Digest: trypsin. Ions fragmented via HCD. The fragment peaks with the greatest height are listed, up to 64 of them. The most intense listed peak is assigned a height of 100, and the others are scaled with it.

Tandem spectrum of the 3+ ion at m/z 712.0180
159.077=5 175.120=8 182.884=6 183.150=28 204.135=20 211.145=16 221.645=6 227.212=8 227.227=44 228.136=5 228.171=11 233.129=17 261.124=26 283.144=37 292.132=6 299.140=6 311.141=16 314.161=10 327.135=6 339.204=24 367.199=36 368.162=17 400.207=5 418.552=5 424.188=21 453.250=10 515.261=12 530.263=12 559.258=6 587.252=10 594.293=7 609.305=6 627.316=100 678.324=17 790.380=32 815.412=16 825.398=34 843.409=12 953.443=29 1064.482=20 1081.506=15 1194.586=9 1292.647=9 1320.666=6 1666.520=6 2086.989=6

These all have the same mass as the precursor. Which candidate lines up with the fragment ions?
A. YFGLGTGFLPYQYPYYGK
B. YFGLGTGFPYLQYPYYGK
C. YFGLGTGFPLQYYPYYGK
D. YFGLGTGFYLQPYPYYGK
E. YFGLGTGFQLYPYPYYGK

Option C. b and y ions matched in the spectrum: 10 for A, 10 for B, 12 for C, 9 for D and 9 for E.

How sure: 99%
Explained peaks: {"204.14": "y2", "367.20": "y3", "530.26": "y4", "627.32": "y5", "314.16": "y5^2", "790.38": "y6", "953.44": "y7", "1081.51": "y8", "1194.59": "y9", "311.14": "b2", "368.16": "b3", "843.41": "b8", "1064.48": "y8-NH3", "678.32": "b7-H2O", "825.40": "b8-H2O", "283.14": "a2", "815.41": "a8", "159.08": "GT internal", "183.15": "PL-CO internal", "211.15": "PL internal", "228.14": "GLG internal", "233.13": "YP-CO internal", "261.12": "YP internal", "292.13": "QY internal", "299.14": "YY-CO internal", "327.14": "YY internal", "339.20": "PLQ internal", "424.19": "YYP internal", "587.25": "YYPY internal"}